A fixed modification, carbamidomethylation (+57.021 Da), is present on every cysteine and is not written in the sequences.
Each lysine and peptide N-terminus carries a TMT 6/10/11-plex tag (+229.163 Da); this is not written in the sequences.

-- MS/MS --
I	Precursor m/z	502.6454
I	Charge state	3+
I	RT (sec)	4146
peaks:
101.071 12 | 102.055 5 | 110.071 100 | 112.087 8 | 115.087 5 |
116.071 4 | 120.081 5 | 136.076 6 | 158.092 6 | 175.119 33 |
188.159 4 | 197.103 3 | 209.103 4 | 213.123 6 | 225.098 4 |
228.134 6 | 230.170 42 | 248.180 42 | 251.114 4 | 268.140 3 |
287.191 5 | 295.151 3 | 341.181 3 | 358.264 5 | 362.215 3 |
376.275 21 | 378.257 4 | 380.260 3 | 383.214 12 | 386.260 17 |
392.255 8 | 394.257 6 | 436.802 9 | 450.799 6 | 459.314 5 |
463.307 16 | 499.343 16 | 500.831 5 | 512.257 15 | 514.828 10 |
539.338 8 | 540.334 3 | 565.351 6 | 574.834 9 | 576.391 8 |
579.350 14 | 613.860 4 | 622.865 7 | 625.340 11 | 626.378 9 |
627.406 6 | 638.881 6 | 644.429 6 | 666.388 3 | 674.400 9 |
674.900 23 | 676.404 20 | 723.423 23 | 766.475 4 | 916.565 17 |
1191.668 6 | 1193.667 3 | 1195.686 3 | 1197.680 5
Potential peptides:
  GVLQRPSYK, probability 0.99
Elemental formula: C63[13C]8H118N16[15N]2O17
Monoisotopic mass: 1504.9131 Da
Error: +0.8 ppm
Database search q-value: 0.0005
From protein: Segment polarity protein dishevelled homolog DVL-3 (Dvl3, Q61062)
Species: Mus musculus
Observed mass: 1504.914 Da
Labelled peaks: 230.170 is cleaved tag, 723.423 is y4, 376.275 is y1, 386.260 is b2, 499.343 is b3, 101.071 is immonium Q, 539.338 is y2, 392.255 is b5++, 112.087 is immonium R-NH3, 136.076 is immonium Y, 627.406 is b4, 358.264 is a2, 287.191 is b1, 766.475 is b5-NH3, 362.215 is y4++

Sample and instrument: The sample comes from Mus musculus. Conditions of this sample: material: primary lung fibroblasts; tmt channels: control, hypoosmotic, hyperosmotic, low temperature, high temperature (duplicates) mixed in one run. Digestion was done with trypsin. Acquisition: HCD on Q Exactive.